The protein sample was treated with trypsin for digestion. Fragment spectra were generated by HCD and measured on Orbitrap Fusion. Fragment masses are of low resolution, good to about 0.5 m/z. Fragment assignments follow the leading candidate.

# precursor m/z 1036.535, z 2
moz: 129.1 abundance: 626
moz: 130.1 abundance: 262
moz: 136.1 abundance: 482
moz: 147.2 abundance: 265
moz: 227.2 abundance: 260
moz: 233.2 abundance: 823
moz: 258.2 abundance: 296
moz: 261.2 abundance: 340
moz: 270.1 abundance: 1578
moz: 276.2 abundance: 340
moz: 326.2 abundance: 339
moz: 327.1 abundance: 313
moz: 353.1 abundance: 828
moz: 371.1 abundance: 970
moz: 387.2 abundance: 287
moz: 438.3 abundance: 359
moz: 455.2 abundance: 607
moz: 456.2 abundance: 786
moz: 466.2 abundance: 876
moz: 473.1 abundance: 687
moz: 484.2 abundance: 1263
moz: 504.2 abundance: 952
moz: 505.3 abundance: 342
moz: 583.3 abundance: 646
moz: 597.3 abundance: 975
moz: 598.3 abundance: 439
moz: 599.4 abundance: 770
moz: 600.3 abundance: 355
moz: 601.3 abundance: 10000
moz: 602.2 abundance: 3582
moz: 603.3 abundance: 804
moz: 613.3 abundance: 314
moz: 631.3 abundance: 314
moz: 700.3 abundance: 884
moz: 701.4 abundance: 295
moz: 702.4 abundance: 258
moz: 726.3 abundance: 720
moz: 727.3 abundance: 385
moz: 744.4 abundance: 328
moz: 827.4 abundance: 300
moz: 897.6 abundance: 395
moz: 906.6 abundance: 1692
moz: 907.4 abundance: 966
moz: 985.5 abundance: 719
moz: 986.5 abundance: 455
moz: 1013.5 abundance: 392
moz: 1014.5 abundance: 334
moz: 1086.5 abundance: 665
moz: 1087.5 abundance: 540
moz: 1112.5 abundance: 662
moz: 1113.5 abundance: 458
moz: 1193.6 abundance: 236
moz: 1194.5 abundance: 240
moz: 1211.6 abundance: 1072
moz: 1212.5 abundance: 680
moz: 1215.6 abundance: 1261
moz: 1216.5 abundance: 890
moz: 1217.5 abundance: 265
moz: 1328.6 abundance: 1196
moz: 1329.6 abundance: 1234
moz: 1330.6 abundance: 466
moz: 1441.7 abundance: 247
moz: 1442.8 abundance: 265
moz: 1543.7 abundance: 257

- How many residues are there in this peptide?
  The peptide has 19 residues.

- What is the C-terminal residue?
  Lysine, i.e. K.

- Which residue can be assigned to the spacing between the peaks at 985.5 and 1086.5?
  The peaks are 101.0 apart, matching threonine (T) with residue mass 101.0.

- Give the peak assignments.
  129.1,y1-H2O
147.2,y1
233.2,a2
258.2,y2-H2O
261.2,b2
276.2,y2
387.2,a4
484.2,y9-H2O^2+
504.2,y4
505.3,y4 isotope
583.3,y5-H2O
601.3,y5
602.2,y5 isotope
613.3,b6-H2O
631.3,b6
700.3,y6
701.4,y6 isotope
726.3,b7-H2O
744.4,b7
906.6,y17^2+
985.5,y9
986.5,b9
1086.5,y10
1087.5,b10
1215.6,y11
1216.5,y11 isotope
1328.6,y12
1329.6,y12 isotope
1441.7,y13
1442.8,y13 isotope

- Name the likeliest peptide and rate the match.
  * LFPGDTIIETGEVVPPMEK - 98%

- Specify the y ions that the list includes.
  y1, y2, y4, y5, y6, y9, y10, y11, y12, y13 and y17.

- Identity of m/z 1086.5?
  The peak at m/z 1086.5 comes from y10, that is, the last 10 residues (TGEVVPPMEK), charge 1+.

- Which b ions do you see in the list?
  b2, b6, b7, b9 and b10.